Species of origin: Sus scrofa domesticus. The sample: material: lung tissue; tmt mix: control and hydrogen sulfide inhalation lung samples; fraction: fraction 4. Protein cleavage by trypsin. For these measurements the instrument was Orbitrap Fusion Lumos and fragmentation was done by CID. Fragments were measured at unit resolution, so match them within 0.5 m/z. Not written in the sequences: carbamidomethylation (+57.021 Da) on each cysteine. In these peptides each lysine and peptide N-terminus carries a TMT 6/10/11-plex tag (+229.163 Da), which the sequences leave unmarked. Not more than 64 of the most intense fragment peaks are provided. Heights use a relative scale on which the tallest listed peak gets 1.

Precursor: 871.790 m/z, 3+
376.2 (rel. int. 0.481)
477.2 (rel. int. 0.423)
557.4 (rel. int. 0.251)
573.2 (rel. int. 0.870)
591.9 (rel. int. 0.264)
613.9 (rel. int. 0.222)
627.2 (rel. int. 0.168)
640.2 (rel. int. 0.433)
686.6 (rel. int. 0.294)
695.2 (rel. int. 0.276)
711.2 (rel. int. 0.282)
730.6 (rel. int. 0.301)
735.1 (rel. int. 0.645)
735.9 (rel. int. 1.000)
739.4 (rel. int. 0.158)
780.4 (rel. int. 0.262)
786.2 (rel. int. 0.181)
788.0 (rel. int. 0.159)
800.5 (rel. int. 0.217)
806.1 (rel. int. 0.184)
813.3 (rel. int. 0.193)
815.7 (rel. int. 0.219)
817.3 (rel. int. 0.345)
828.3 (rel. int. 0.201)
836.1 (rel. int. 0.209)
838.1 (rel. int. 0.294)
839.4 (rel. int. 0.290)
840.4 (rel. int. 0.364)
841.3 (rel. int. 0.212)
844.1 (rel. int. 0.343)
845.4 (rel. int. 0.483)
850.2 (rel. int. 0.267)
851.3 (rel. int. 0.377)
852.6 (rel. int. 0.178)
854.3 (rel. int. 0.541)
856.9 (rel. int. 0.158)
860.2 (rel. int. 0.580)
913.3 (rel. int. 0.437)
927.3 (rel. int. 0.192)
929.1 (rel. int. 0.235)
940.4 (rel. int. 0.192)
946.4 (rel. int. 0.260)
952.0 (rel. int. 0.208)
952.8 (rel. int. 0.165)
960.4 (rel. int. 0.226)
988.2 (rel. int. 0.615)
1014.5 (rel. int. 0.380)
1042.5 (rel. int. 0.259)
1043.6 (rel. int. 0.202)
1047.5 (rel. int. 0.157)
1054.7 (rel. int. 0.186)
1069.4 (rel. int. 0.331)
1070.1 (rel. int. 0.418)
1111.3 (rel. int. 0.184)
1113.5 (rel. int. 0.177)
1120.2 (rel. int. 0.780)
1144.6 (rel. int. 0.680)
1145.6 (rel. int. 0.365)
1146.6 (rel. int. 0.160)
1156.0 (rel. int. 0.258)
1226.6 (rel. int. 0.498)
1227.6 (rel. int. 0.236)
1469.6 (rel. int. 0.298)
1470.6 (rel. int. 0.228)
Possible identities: {"VFYSITGQGADTPPVGVFMIER": "90%"}
Modifications: only the fixed ones
Calculated monoisotopic mass: 2612.3512 Da
Backbone bonds with an ion: 10 of 21
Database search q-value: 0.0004
Observed mass: 2612.348 Da
Order not fixed by the main ion series: V1-F2, S4-I5, G7-G9, A10-T12, P14-V15, G16-V17, F18-I20, E21-R22
Labelled peaks:
376.2 (rel. int. 0.481) = ?
477.2 (rel. int. 0.423) = ?
557.4 (rel. int. 0.251) = ?
573.2 (rel. int. 0.870) = ?
591.9 (rel. int. 0.264) = b9(2+)
613.9 (rel. int. 0.222) = ?
627.2 (rel. int. 0.168) = ?
640.2 (rel. int. 0.433) = ?
686.6 (rel. int. 0.294) = ?
695.2 (rel. int. 0.276) = y5
711.2 (rel. int. 0.282) = ?
730.6 (rel. int. 0.301) = ?
735.1 (rel. int. 0.645) = b12(2+)
735.9 (rel. int. 1.000) = ?
739.4 (rel. int. 0.158) = ?
780.4 (rel. int. 0.262) = ?
786.2 (rel. int. 0.181) = ?
788.0 (rel. int. 0.159) = ?
800.5 (rel. int. 0.217) = ?
806.1 (rel. int. 0.184) = ?
813.3 (rel. int. 0.193) = ?
815.7 (rel. int. 0.219) = ?
817.3 (rel. int. 0.345) = ?
828.3 (rel. int. 0.201) = ?
836.1 (rel. int. 0.209) = ?
838.1 (rel. int. 0.294) = ?
839.4 (rel. int. 0.290) = b5
840.4 (rel. int. 0.364) = ?
841.3 (rel. int. 0.212) = ?
844.1 (rel. int. 0.343) = ?
845.4 (rel. int. 0.483) = ?
850.2 (rel. int. 0.267) = ?
851.3 (rel. int. 0.377) = y7
852.6 (rel. int. 0.178) = ?
854.3 (rel. int. 0.541) = ?
856.9 (rel. int. 0.158) = ?
860.2 (rel. int. 0.580) = ?
913.3 (rel. int. 0.437) = ?
927.3 (rel. int. 0.192) = ?
929.1 (rel. int. 0.235) = ?
940.4 (rel. int. 0.192) = b6
946.4 (rel. int. 0.260) = ?
952.0 (rel. int. 0.208) = ?
952.8 (rel. int. 0.165) = ?
960.4 (rel. int. 0.226) = b17(2+)
988.2 (rel. int. 0.615) = y19(2+)
1014.5 (rel. int. 0.380) = ?
1042.5 (rel. int. 0.259) = ?
1043.6 (rel. int. 0.202) = ?
1047.5 (rel. int. 0.157) = y9
1054.7 (rel. int. 0.186) = ?
1069.4 (rel. int. 0.331) = y20(2+)
1070.1 (rel. int. 0.418) = ?
1111.3 (rel. int. 0.184) = ?
1113.5 (rel. int. 0.177) = ?
1120.2 (rel. int. 0.780) = ?
1144.6 (rel. int. 0.680) = y10
1145.6 (rel. int. 0.365) = y10 M+1
1146.6 (rel. int. 0.160) = ?
1156.0 (rel. int. 0.258) = b20(2+)
1226.6 (rel. int. 0.498) = ?
1227.6 (rel. int. 0.236) = ?
1469.6 (rel. int. 0.298) = b12
1470.6 (rel. int. 0.228) = b12 M+1